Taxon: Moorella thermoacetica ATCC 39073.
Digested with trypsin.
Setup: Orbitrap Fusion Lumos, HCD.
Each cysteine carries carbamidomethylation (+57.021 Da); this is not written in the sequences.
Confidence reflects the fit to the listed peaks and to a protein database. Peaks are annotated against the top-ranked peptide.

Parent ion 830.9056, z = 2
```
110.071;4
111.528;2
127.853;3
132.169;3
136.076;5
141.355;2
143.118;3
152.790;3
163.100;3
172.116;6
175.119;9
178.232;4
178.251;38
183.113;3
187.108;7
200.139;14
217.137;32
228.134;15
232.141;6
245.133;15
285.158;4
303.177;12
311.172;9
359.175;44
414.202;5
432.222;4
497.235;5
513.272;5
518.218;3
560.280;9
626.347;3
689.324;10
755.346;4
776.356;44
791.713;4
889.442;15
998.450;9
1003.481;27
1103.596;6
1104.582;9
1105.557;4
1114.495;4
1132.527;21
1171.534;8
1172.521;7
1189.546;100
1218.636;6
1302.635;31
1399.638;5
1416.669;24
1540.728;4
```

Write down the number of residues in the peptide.
A total of 15 residues.

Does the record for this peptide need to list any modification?
None.

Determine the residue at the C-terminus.
Arginine (R).

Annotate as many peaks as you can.
175.119 (y1); 200.139 (internal LN-CO); 217.137 (a2); 228.134 (internal LN); 232.141 (y2); 245.133 (b2); 285.158 (internal NLG); 303.177 (y3); 359.175 (b3); 414.202 (internal NLGE); 432.222 (y4); 560.280 (y5); 689.324 (y6); 755.346 (b7-NH3); 776.356 (y7); 889.442 (y8); 1003.481 (y9); 1132.527 (y10); 1171.534 (y11-H2O); 1172.521 (y11-NH3); 1189.546 (y11); 1302.635 (y12); 1399.638 (y13-NH3); 1416.669 (y13)

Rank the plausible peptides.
{"MLNLGENLSEQEAGR": 0.99}